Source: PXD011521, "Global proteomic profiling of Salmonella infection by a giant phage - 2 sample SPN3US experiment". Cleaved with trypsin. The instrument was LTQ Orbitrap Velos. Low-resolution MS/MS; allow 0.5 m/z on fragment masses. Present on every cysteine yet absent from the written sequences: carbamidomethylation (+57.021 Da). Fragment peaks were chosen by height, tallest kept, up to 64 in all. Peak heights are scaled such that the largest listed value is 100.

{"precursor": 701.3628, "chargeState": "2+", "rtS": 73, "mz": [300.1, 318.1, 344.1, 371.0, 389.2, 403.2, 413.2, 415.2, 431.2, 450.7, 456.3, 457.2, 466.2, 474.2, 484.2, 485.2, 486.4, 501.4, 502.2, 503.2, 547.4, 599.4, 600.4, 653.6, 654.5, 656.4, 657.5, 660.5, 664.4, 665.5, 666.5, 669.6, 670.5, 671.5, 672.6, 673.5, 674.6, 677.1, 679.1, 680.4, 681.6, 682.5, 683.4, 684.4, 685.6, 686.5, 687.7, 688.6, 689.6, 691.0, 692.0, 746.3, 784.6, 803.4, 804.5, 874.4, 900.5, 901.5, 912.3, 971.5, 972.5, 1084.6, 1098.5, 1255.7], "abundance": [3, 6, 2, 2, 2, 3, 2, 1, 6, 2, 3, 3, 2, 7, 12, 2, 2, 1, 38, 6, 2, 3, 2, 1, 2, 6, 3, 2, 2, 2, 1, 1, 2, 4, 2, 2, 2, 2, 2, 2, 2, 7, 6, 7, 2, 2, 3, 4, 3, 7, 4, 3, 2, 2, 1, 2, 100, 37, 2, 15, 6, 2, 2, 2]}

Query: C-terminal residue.
Residue: lysine (K).

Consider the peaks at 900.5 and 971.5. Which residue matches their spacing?
Here the gap is 71.0, a match for alanine (A) with its residue mass of 71.0.

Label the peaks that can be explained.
[(900.5, "y8"), (502.2, "b5 or y4"), (901.5, "y8 13C"), (971.5, "y9"), (484.2, "b5-H2O"), (474.2, "a5"), (656.4, "y6"), (318.1, "b3"), (972.5, "y9 13C"), (431.2, "b4"), (300.1, "b3-H2O"), (403.2, "a4"), (657.5, "y6 13C"), (746.3, "b7"), (413.2, "b4-H2O"), (1255.7, "b12"), (485.2, "b5-H2O 13C")]

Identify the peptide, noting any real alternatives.
1) SDDLAPFGPELLK (confidence 0.99)